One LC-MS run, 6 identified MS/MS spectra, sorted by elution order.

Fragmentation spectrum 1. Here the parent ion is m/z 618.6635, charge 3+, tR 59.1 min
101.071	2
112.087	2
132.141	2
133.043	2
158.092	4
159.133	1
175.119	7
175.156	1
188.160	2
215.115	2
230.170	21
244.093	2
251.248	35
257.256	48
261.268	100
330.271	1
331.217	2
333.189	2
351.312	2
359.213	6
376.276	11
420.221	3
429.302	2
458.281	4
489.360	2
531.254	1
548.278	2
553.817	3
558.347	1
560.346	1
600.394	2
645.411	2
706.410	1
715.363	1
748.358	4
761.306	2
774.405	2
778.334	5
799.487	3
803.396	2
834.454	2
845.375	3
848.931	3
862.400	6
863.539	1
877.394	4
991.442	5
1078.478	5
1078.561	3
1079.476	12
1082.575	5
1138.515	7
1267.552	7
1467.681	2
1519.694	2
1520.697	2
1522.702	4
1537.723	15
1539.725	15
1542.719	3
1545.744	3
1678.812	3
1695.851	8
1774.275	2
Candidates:
- [+229.1629]-K[+229.1629]EFENEAQSTGR (prob. 90%)
Modifications: a TMT 6/10/11-plex tag on the N-terminus and a TMT 6/10/11-plex tag on K1
Calculated monoisotopic mass: 1852.9685 Da
Protein: Chitinase (MGAL_10B011219, A0A8B6E560)
Protein positions: 427-438
Residues the ladder does not order: E6-A7, T10-G11
Annotated peaks:
mz,ion
101.071,imm(Q)
112.087,imm(R-NH3)
158.092,y1-NH3
175.119,y1
215.115,y2-NH3
230.170,whole tag
333.189,y3
420.221,y4
531.254,y5-NH3
548.278,y5
553.817,b5^2
748.358,y7
845.375,y8-NH3
862.400,y8
863.539,b3
991.442,y9
1138.515,y10
1267.552,y11

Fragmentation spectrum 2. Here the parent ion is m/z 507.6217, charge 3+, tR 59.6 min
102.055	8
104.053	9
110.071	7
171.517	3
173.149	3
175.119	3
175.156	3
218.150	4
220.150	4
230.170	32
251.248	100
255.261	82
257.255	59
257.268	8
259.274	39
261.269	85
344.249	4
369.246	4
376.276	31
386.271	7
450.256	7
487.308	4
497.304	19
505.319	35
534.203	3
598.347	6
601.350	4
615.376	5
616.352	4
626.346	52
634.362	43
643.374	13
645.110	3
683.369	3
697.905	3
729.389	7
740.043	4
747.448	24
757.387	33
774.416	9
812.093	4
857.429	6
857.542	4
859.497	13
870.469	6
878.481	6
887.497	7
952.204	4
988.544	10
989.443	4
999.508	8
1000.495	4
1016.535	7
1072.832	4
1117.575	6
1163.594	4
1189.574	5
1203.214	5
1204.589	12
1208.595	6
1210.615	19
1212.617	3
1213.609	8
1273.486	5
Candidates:
- [+229.1629]-RQEMLEEK[+229.1629] (prob. 99%)
Modifications: a TMT 6/10/11-plex tag on the N-terminus and a TMT 6/10/11-plex tag on K8
Calculated monoisotopic mass: 1519.8434 Da
Protein: Cilia- and flagella-associated protein 45 (MGAL_10B036346, A0A8B6EZW6)
Protein positions: 50-57
Residues the ladder does not order: Q2-E3
Annotated peaks:
mz,ion
102.055,imm(E)
104.053,imm(M)
230.170,whole tag
376.276,y1
386.271,b1
487.308,y2-H2O
497.304,b2-NH3
505.319,y2
615.376,a3
616.352,y3-H2O
626.346,b3-NH3
634.362,y3
643.374,b3
747.448,y4
757.387,b4-NH3
774.416,b4
859.497,a5
870.469,b5-NH3
878.481,y5
887.497,b5
988.544,a6
999.508,b6-NH3
1016.535,b6
1117.575,y7-H2O

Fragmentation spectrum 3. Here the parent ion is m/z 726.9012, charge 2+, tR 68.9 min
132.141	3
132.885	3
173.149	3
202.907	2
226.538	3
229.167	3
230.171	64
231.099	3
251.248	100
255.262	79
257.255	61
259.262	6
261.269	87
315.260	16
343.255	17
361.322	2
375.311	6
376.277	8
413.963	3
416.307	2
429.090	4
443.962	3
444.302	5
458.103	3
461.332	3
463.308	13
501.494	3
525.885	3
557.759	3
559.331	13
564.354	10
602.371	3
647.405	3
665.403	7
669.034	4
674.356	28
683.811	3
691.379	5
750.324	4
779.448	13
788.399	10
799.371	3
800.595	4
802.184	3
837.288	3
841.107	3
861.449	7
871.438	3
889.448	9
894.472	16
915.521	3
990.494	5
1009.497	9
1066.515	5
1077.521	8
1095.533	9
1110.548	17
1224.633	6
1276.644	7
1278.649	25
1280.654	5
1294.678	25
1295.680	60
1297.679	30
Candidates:
- [+229.1629]-LTDDNTTSK[+229.1629] (prob. 99%)
Modifications: a TMT 6/10/11-plex tag on the N-terminus and a TMT 6/10/11-plex tag on K9
Calculated monoisotopic mass: 1451.7873 Da
Protein: Uncharacterized protein (MGAL_10B085788, A0A8B6CVJ5)
Protein positions: 249-257
Residues the ladder does not order: none
Annotated peaks:
mz,ion
230.171,whole tag
315.260,a1
343.255,b1
376.277,y1
416.307,a2
444.302,b2
463.308,y2
559.331,b3
564.354,y3
665.403,y4
674.356,b4
779.448,y5
788.399,b5
861.449,a6
871.438,b6-H2O
889.448,b6
894.472,y6
990.494,b7
1009.497,y7
1077.521,b8
1110.548,y8

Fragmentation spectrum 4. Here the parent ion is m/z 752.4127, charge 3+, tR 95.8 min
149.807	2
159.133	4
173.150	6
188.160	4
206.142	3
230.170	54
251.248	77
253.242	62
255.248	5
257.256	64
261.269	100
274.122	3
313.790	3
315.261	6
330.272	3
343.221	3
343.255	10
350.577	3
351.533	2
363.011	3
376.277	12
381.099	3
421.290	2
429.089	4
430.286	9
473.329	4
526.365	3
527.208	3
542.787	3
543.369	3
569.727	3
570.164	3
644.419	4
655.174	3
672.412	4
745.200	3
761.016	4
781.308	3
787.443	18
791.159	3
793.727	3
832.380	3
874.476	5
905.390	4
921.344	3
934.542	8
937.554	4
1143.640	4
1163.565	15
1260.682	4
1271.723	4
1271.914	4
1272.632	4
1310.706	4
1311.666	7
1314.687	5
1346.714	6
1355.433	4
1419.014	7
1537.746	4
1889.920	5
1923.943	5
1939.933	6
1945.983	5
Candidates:
- [+229.1629]-LSLEDSSSDTK[+229.1629]EEK[+229.1629] (prob. 90%)
Modifications: a TMT 6/10/11-plex tag on the N-terminus, a TMT 6/10/11-plex tag on K11 and a TMT 6/10/11-plex tag on K14
Calculated monoisotopic mass: 2254.2149 Da
Protein: Serine/threonine-protein phosphatase 6 regulatory subunit 3 (MGAL_10B025671, A0A8B6H459)
Protein positions: 926-939
Residues the ladder does not order: S7-D9, T10-E13
Annotated peaks:
mz,ion
230.170,whole tag
315.261,a1
343.255,b1
376.277,y1
430.286,b2
543.369,b3
644.419,a4
672.412,b4
787.443,b5
874.476,b6
1163.565,b9

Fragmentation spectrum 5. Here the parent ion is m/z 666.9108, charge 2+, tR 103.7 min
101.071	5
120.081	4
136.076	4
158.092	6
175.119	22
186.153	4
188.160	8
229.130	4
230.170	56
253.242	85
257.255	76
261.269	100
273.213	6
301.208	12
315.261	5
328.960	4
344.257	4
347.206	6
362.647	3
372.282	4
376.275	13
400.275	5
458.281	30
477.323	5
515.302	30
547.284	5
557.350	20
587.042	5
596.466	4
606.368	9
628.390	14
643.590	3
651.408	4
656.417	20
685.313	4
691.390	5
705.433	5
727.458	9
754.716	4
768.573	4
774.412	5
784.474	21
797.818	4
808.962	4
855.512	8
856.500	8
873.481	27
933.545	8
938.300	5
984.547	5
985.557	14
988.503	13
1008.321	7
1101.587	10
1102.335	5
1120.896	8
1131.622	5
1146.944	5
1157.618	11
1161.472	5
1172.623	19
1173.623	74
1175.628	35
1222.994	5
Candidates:
- [+229.1629]-AVDIVETK[+229.1629] (prob. 90%)
Modifications: a TMT 6/10/11-plex tag on the N-terminus and a TMT 6/10/11-plex tag on K8
Calculated monoisotopic mass: 1331.8066 Da
Protein: KY-like immunoglobulin-like domain-containing protein (MGAL_10B043373, A0A8B6BRD1)
Protein positions: 600-607
Residues the ladder does not order: none
Annotated peaks:
mz,ion
230.170,whole tag
273.213,a1
301.208,b1
372.282,a2
376.275,y1
400.275,b2
477.323,y2
515.302,b3
606.368,y3
628.390,b4
705.433,y4
727.458,b5
856.500,b6
933.545,y6
Likely co-fragmented peptide: [+229.1629]-LDVVQAETAR [z=2] - y1 175.119, y3 347.206, b2 458.281, y5 547.284, b3 557.350, b4 656.417, y7 774.412, b5 784.474, b6 855.512, y8 873.481, y9 988.503

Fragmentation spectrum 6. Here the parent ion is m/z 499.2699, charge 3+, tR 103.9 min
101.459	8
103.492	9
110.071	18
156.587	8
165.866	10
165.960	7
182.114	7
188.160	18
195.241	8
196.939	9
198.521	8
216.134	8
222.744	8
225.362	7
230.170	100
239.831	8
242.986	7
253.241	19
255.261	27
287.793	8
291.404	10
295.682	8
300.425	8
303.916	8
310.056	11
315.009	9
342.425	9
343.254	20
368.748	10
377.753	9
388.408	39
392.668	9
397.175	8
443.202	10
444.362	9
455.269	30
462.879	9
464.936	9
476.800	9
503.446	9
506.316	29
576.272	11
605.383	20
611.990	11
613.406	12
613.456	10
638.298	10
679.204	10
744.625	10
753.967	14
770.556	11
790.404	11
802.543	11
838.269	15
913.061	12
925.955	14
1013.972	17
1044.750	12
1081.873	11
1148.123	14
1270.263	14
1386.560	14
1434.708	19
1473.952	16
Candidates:
- [+229.1629]-IYVVDTGTDQR (prob. 90%)
Modifications: a TMT 6/10/11-plex tag on the N-terminus
Calculated monoisotopic mass: 1494.7881 Da
Residues the ladder does not order: V4-T6, G7-R11
Annotated peaks:
mz,ion
230.170,whole tag
343.254,b1
506.316,b2
576.272,y5
605.383,b3

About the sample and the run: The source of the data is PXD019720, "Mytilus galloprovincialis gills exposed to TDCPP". The sample was obtained from Mytilus galloprovincialis. Protease: trypsin. Analysis was carried out on LTQ Orbitrap Elite.